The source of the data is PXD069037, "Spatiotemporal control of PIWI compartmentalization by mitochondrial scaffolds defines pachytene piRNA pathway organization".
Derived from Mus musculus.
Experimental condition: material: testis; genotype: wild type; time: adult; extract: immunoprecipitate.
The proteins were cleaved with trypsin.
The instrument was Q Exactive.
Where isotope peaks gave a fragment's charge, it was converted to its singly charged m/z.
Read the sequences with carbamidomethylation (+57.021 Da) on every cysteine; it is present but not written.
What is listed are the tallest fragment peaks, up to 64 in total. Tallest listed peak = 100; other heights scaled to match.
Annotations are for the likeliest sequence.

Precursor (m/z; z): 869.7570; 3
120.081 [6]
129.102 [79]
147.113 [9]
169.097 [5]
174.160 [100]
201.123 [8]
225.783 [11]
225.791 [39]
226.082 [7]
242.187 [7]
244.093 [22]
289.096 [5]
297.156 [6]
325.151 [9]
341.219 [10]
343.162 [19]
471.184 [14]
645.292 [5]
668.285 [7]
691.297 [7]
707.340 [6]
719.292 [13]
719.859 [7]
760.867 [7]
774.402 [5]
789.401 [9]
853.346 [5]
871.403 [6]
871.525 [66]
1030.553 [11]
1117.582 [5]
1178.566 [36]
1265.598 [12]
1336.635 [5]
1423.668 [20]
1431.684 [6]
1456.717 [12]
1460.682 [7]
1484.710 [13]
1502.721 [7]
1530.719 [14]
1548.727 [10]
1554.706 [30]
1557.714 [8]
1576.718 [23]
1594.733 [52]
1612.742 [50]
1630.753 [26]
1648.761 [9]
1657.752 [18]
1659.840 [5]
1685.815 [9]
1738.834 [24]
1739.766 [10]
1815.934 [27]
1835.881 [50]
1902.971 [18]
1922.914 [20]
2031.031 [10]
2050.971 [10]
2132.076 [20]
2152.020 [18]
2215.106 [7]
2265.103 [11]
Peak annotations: y(5)+ at 668.285, y(10)+ at 1178.566, y(11)+ at 1265.598, y(12)+ at 1336.635, y(13)+ at 1423.668, y(14)+ at 1554.706, y(16)+ at 1738.834, y(17)+ at 1835.881, y(18)+ at 1922.914, y(19)+ at 2050.971, y(20)+ at 2152.020, y(21)+ at 2265.103, b(2)+ at 244.093, b(3)+ at 343.162, b(2)-H2O+ at 226.082, b(3)-H2O+ at 325.151
Peptide: ENVLTQSPAIMSASPGEKVTMTCR, near certain, 99%
PTMs: only the fixed ones
Formula: C107H183N31O38S3
Monoisotopic mass: 2606.2502 Da
Mass error: -0.4 ppm
Bonds covered: 13 of 23
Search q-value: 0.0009
Taxon: Mus musculus
Observed mass: 2606.249 Da
Termini: one end was not made by the enzyme
Order not shown by the fragments: E1-N2, A9-I10, P15-V19, T20-R24